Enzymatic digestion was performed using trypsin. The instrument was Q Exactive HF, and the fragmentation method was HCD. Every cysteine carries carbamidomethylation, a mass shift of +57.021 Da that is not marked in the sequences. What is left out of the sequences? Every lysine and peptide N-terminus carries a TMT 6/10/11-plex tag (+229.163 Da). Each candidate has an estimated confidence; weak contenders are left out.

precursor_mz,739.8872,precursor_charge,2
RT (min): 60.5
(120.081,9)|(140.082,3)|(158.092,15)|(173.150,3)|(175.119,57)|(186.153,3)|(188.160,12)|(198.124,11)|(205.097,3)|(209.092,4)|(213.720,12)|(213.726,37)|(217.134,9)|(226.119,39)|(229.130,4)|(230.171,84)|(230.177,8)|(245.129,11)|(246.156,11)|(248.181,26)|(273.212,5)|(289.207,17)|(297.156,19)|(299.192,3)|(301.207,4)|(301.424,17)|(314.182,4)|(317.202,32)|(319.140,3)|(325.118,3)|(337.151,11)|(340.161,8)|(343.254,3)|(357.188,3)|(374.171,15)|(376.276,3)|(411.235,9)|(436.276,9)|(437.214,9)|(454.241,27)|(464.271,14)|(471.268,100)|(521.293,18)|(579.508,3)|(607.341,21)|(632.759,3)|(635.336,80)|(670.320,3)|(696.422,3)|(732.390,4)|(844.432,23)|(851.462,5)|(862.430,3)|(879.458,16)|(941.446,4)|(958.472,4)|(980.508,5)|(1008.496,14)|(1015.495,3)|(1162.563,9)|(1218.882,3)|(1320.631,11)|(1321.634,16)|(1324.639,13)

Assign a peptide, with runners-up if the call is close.
SFGNPFEPQAR
Confidence: 99%

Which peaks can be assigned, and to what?
175.119 y1, 246.156 y2, 471.268 y4, 844.432 y7, 958.472 y8, 1015.495 y9, 1162.563 y10, 317.202 b1, 464.271 b2, 521.293 b3, 635.336 b4, 732.390 b5, 879.458 b6, 1008.496 b7, 158.092 y1-17, 229.130 y2-17, 357.188 y3-17, 454.241 y4-17, 941.446 y8-17, 862.430 b6-17, 289.207 a1, 436.276 a2, 607.341 a4, 851.462 a6, 980.508 a7, 198.124 internal-PQ-28, 205.097 internal-FG, 217.134 internal-PF-28, 226.119 internal-PQ, 245.129 internal-PF, 297.156 internal-PQA, 319.140 internal-FGN, 374.171 internal-PFE, 670.320 internal-PFEPQA, 120.081 imm. F, 230.171 whole tag

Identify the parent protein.
Calcium/calmodulin-dependent protein kinase kinase 1 (Camkk1, Q8VBY2), residues 458 to 468.

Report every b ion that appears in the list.
b1, b2, b3, b4, b5, b6 and b7.

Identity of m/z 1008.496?
m/z 1008.496 represents b7, namely the first 7 residues (SFGNPFE), charge 1+.